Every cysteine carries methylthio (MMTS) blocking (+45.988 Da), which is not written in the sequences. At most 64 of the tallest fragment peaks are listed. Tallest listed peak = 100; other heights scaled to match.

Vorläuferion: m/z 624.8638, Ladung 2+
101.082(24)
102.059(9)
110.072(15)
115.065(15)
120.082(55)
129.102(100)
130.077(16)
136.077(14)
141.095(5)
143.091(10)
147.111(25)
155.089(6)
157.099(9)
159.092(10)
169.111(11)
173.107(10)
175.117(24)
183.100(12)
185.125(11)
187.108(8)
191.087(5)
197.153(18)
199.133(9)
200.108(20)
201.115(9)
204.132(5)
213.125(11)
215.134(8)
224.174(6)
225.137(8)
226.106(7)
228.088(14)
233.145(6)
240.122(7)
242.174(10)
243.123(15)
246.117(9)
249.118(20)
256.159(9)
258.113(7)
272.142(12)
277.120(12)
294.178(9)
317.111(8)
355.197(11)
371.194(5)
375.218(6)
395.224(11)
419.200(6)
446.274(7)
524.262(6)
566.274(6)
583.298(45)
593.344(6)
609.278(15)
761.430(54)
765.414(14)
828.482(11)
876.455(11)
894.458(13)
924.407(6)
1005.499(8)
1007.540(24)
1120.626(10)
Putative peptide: KLLEGALETFK
How sure: high, 99%
Modifications: none
Chemical formula: C58H97N13O17
Theoretical neutral mass: 1247.7125 Da
Precursor error: +0.4 ppm
Explained intensity: 31%
Bond coverage: 8 of 10
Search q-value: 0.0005
Identified fragments: 120.082 -> imm. F | 129.102 -> y1-H2O | 147.111 -> y1 | 224.174 -> b2-H2O | 294.178 -> y2 | 395.224 -> y3 | 524.262 -> y4 | 765.414 -> y7 | 876.455 -> y8-H2O | 894.458 -> y8 | 1007.540 -> y9 | 1120.626 -> y10

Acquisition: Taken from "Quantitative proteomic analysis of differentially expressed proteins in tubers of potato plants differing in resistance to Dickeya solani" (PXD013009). Taxon: Solanum tuberosum. Experimental condition: material: tuber tissue. The digestion used trypsin. Spectra were acquired on Q Exactive.